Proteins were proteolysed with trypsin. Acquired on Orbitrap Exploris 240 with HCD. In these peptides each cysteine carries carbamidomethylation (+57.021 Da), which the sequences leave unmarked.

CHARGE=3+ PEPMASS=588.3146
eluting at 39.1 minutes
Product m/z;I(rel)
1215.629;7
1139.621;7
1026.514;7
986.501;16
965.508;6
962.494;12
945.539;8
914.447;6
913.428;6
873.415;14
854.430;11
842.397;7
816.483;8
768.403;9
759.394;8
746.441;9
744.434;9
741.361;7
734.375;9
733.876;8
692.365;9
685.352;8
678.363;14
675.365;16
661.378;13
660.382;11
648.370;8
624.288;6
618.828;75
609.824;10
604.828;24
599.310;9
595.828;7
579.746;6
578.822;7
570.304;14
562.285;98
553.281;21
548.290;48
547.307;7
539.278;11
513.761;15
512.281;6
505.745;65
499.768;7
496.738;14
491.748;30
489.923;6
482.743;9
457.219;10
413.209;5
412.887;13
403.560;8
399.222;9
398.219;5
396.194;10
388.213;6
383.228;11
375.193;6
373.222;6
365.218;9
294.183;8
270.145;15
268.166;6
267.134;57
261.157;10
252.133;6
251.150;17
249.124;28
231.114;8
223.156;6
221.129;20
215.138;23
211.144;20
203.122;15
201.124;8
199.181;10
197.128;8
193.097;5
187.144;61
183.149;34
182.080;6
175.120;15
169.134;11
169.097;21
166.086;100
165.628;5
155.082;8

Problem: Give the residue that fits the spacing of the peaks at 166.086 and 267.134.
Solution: That is a gap of 101.048, so it matches threonine (T) (residue mass 101.048).

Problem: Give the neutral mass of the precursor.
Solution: Computed: 1761.922 Da. Method: (m/z − 1.00728) × 3.

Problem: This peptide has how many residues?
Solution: The peptide is 15 residues long.

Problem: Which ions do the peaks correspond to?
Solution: {"y1 +F": 166.086, "y2 +T": 267.134, "b2 +LP": 211.144, "b4 +AT": 383.228, "b9": 986.501, "b10++ +H": 562.285, "b11++ +L": 618.828, "b12++ +L": 675.365, "y2-H2O": 249.124, "y3-H2O": 396.194, "b4-H2O": 365.218, "b10-H2O++": 553.281, "b11-H2O++": 609.824, "a2": 183.149, "internal PAT-H2O": 252.133, "internal PAT": 270.145}

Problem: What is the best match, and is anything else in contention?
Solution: LPATLTDHHHLLFTF - 99%

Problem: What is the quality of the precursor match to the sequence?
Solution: Taking 588.3140 as the calculated m/z, the error equals +1.0 ppm.

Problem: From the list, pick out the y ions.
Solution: y1 and y2.